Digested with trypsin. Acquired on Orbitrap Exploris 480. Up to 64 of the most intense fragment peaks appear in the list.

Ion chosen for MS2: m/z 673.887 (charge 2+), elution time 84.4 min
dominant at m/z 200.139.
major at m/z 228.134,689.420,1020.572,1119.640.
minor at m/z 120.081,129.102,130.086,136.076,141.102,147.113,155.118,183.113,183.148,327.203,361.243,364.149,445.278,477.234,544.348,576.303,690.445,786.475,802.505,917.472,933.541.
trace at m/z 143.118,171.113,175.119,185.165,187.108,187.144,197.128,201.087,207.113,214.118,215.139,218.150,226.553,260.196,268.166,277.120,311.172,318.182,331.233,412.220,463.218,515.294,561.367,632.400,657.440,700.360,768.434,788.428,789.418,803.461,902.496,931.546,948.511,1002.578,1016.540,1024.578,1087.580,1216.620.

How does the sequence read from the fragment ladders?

With a charge of 2+, the precursor at m/z 673.887 amounts to 1345.759 Da as a neutral molecule.

y-ion ladder, read starting at the C-terminus, from H2O plus a proton (19.018):
y1 147.113: +128.095 = K
y2 218.150: +71.037 = A
y3 331.233: +113.083 = L/I
y4 445.278: +114.045 = N
y5 544.348: +99.070 = V
y7 786.475: +242.127 = a gap, perhaps E + L/I, or K + N
y8 933.541: +147.066 = F
y9 1020.572: +87.031 = S
y10 1119.640: +99.068 = V
Difference between MH+ and the last y ion: 227.13 = a gap, perhaps A + R, or L/I + N, or Q + V

b-ion ladder, read starting at the N-terminus, from a single proton (1.007):
b2 228.134: +227.127 = a gap, perhaps A + R, or L/I + N, or Q + V
b3 327.203: +99.069 = V
b ion 902.496: +575.293 = residues left unassigned
b ion 1016.540: +114.044 = N
What remains between the final b ion and the whole peptide (MH+, less water)? 312.22 = maybe R + R

Putting the steps together: [gap 227.127]VSF[gap 242.127]VNLAK. This is not a full sequence. Read L as L or I.

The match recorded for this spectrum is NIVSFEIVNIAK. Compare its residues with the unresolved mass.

Gap 227.127 -> NI (227.127)
Gap 242.127 -> EI (242.127)
Its calculated mass is 1345.761 Da, and the precursor gives 1345.759.

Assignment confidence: 0.99
Fragment annotation: 200.139: a2, 228.134: b2, 1020.572: y9, 1119.640: y10, 129.102: y1-H2O, 327.203: b3, 147.113: y1, 120.081: F immonium, 445.278: y4, 544.348: y5, 933.541: y8, 364.149: internal SFE, 786.475: y7, 130.086: y1-NH3, 477.234: internal SFEI, 218.150: y2, 463.218: internal VSFE, 1016.540: b9, 902.496: b8, 331.233: y3, 187.108: internal VS, 277.120: internal FE, 214.118: internal VN
Looks chimeric with: VKGFLQDEVAEIGATVTIK/3 at m/z 673.37, with 260.196: y2, 361.243: y3, 632.400: y6, 689.420: y7, 788.428: b7, 802.505: y8, 917.472: b8, 931.546: y9, 1002.578: y10, 1087.580: b10, 1216.620: b11